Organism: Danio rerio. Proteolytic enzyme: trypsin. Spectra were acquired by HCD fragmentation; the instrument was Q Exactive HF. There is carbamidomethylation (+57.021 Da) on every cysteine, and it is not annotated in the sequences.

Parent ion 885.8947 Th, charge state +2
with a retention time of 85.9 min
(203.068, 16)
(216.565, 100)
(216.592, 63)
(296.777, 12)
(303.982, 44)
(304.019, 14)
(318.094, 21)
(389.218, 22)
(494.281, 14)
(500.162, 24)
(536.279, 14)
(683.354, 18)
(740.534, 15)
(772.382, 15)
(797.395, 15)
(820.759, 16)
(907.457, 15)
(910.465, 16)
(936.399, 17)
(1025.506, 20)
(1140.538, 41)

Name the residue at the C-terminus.
The residue is lysine (K).

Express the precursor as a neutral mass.
1769.775 Da, which is the difference m/z − 1.00728 multiplied by 2.

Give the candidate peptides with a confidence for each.
EASDDLDDLNFFNQK [99%]

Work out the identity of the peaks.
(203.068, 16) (none)
(216.565, 100) (none)
(216.592, 63) (none)
(296.777, 12) (none)
(303.982, 44) (none)
(304.019, 14) (none)
(318.094, 21) (internal SDD)
(389.218, 22) (y3)
(494.281, 14) (none)
(500.162, 24) (b5-18)
(536.279, 14) (y4)
(683.354, 18) (y5)
(740.534, 15) (none)
(772.382, 15) (none)
(797.395, 15) (y6)
(820.759, 16) (none)
(907.457, 15) (none)
(910.465, 16) (y7)
(936.399, 17) (none)
(1025.506, 20) (y8)
(1140.538, 41) (y9)

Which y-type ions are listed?
y3, y4, y5, y6, y7, y8 and y9.